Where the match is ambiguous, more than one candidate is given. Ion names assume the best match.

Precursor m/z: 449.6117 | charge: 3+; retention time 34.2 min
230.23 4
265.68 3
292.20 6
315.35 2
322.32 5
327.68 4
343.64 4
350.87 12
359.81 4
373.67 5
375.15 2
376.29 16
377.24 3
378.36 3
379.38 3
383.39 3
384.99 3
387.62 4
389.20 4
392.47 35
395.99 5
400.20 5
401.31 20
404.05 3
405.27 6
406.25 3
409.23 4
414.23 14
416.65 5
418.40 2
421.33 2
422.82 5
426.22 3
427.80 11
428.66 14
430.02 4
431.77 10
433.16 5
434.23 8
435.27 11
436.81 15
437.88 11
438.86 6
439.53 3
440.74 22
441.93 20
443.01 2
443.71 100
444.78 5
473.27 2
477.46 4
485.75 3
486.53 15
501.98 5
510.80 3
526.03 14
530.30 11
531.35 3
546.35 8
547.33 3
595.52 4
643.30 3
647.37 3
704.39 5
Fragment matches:
350.87: b4++
376.29: y1+
377.24: y1+ isotope
392.47: b5-H2O++
401.31: b5++
443.71: precursor-H2O+++
486.53: b7++
530.30: b2+
531.35: b2+ isotope
546.35: y3+
547.33: y3+ isotope
643.30: b3+
647.37: y4+
704.39: y5+
Peptide call: (tmt)-YHLGTVAK(tmt) (good)
Calculated mass: 1345.8124 Da
Precursor mass error: +0.7 ppm
Intensity explained: 44%
Bonds covered: 5 of 7
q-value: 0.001
Taxon: Homo sapiens
Neutral mass: 1345.813 Da
Order not fixed by the main ion series: Y1-H2, V6-A7

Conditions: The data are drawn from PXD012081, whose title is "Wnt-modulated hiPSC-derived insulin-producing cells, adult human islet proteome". Sample: Homo sapiens. Sample conditions: run type: fraction series; material: hiPSC-derived pancreatic endocrine cells and adult pancreatic islets (mixed in TMT pool); extract: basic pH reversed-phase peptide fraction. Proteins were digested with trypsin. The instrument in this experiment was Orbitrap Fusion; ions were fragmented by CID. Fragment tolerance: 0.5 m/z.